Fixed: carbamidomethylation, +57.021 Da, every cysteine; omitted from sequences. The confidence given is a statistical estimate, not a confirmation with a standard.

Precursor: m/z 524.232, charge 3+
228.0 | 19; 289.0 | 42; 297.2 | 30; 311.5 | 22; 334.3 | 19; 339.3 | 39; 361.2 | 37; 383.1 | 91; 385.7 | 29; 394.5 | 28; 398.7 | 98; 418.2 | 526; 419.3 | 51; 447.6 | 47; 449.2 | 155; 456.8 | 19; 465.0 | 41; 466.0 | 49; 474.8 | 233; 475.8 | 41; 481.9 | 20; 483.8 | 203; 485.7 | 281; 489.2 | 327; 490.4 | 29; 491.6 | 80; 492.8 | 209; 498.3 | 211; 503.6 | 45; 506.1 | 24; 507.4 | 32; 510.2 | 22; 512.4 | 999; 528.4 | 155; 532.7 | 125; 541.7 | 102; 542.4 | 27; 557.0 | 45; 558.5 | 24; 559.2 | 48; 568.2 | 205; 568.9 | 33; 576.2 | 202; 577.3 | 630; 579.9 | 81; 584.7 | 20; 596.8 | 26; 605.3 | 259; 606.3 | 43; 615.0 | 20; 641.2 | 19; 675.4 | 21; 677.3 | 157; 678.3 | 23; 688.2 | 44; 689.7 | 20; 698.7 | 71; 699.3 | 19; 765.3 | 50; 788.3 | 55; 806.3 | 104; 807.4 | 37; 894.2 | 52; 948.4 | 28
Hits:
1) RAS[Phospho]PLCETSAGWR, probability 99%
PTMs: phosphorylation on S3 | Explained intensity: 66% | Bonds covered: 7 of 12 | Source protein: RNA-binding protein 15 (Rbm15, Q0VBL3) | Protein positions: 18-30 | Organism: Mus musculus | Observed mass: 1569.674 Da | Order not shown by the fragments: R1-L5, W12-R13
Ion assignments:
b10++	577.3
y3	418.2
y4	489.2
b5	605.3
y8-H2O++	474.8
b8++	498.3
b9-H3PO4++	492.8
b10-H2O++	568.2
y8++	483.8
y5	576.2
y6	677.3
b10-H3PO4++	528.4
b8-H3PO4++	449.2
b9-H2O++	532.7
y7	806.3
b9++	541.7
b7-H3PO4++	398.7
b6++	383.1
y10-H2O++	579.9
y7-H2O	788.3
y3 isotope	419.3
b6	765.3
b11-H3PO4++	557.0
b5 isotope	606.3
y6++	339.3
y7 isotope	807.4
y2	361.2
b3-H3PO4	297.2
y4 isotope	490.4
y6 isotope	678.3

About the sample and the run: The sample material stems from Mus musculus. Experimental condition: run type: fraction series; material: testis; extract: phosphopeptides, SCX-IMAC enrichment; fraction: 10. Digestion: trypsin. Setup: LTQ Orbitrap, CID. The fragment scans are low resolution (about ±0.5 m/z).